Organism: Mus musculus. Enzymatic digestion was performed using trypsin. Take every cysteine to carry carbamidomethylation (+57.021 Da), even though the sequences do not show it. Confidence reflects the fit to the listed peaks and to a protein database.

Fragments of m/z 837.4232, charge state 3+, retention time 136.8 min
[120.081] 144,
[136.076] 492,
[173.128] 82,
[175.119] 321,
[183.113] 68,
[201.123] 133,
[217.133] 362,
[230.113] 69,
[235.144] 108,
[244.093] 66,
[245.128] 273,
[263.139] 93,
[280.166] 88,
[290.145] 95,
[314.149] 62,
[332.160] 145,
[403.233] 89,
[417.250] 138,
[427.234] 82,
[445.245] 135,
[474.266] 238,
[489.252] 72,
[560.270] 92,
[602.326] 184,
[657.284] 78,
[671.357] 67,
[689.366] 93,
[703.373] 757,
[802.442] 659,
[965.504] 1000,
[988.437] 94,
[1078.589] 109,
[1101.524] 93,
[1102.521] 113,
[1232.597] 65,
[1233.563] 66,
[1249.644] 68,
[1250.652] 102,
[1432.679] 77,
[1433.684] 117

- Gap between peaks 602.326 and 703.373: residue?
  The observed gap, 101.047, agrees with the residue mass of threonine (T), 101.048.

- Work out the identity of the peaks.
  175.119: y1 +R, 290.145: y2 +D, 403.233: y3 +L, 474.266: y4 +A, 602.326: y5 +Q, 703.373: y6 +T, 802.442: y7 +V, 965.504: y8 +Y, 1078.589: y9 +I, 1249.644: y11 +GN, 201.123: b2 +LS, 445.245: b4 +PF, 689.366: b6 +PF, 1432.679: b13, 183.113: b2-18, 280.166: b3-18, 427.234: b4-18, 671.357: b6-18, 173.128: a2, 417.250: a4, 217.133: internal PF-28, 230.113: internal TQ, 235.144: internal YV-28, 244.093: internal DQ, 245.128: internal PF, 263.139: internal YV, 314.149: internal SPF-18, 332.160: internal SPF, 489.252: internal PFPF, 560.270: internal PFSID, 120.081: immonium F, 136.076: immonium Y, 1250.652: y11 iso1, 1433.684: b13 iso1

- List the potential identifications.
  #1 LSPFPFSIDQEGNIYVTQALDR (confidence 99%)

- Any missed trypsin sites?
  Count: 0.

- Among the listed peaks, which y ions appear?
  y1, y2, y3, y4, y5, y6, y7, y8, y9 and y11.